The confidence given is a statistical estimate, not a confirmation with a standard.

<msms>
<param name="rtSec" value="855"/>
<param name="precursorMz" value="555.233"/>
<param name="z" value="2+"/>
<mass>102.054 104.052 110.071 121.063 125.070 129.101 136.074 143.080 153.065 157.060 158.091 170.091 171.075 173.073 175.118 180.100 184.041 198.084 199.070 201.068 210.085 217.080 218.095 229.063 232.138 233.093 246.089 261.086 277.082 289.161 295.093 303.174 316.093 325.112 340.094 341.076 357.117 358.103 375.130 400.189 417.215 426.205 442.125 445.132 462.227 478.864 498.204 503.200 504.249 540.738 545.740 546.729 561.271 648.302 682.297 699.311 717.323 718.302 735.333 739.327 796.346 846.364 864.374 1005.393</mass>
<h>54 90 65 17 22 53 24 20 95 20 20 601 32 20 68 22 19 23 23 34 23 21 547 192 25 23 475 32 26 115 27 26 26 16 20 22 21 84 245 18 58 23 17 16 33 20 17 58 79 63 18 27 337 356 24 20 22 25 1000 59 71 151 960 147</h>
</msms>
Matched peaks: 175.118 = y1, 232.138 = y2, 289.161 = y3, 417.215 = y4, 504.249 = y5, 561.271 = y6, 648.302 = y7, 735.333 = y8, 864.374 = y9, 246.089 = b2, 375.130 = b3, 158.091 = y1-NH3, 400.189 = y4-NH3, 717.323 = y8-H2O, 718.302 = y8-NH3, 846.364 = y9-H2O, 229.063 = b2-NH3, 357.117 = b3-H2O, 358.103 = b3-NH3, 445.132 = b4-NH3, 218.095 = a2, 199.070 = int ES-H2O, 217.080 = int ES, 233.093 = int ME-CO, 261.086 = int ME, 102.054 = Imm-E, 104.052 = Imm-M
Possible sequences:
1. NMESSGSQGGR	99%
Organism: Homo sapiens

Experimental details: The biological source of the sample is Homo sapiens. Sample conditions: material: colorectal tissue, microdissected cells (FFPE); clinical group: adenoma. Fragmentation used: HCD.